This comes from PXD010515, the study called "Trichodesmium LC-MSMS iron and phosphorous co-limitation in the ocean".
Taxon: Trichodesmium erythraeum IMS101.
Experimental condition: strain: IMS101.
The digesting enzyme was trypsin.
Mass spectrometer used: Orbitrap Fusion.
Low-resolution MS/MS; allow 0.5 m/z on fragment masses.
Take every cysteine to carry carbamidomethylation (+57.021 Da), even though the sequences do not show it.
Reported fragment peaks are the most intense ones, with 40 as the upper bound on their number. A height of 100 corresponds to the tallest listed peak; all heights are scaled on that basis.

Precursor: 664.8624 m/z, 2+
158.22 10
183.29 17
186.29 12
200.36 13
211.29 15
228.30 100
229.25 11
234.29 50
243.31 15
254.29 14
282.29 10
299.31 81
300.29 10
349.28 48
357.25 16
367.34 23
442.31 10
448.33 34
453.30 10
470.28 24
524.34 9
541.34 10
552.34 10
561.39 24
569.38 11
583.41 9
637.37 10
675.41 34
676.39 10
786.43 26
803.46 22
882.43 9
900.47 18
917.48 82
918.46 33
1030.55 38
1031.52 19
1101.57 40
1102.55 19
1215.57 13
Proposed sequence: INALNQNLVDSK (confident)
Mods: none
Molecular formula: C56H97N17O20
Precursor error: +0.5 ppm
Intensity explained: 76%
Bonds covered: 10 of 11
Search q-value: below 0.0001
Protein: Enolase (eno, Q110V4)
Position in protein: 83-94
Species: Trichodesmium erythraeum
Measured neutral mass: 1327.710 Da
Residues whose order the peaks leave open: S11-K12
Fragment annotation: 234.29 -> y2 | 349.28 -> y3 | 448.33 -> y4 | 561.39 -> y5 | 675.41 -> y6 | 803.46 -> y7 | 917.48 -> y8 | 1030.55 -> y9 | 1101.57 -> y10 | 1215.57 -> y11 | 228.30 -> b2 | 299.31 -> b3 | 786.43 -> y7-NH3 | 900.47 -> y8-NH3 | 211.29 -> b2-NH3 | 282.29 -> b3-NH3 | 637.37 -> b6-NH3 | 200.36 -> a2 | 676.39 -> y6 isotope | 918.46 -> y8 isotope | 1031.52 -> y9 isotope | 1102.55 -> y10 isotope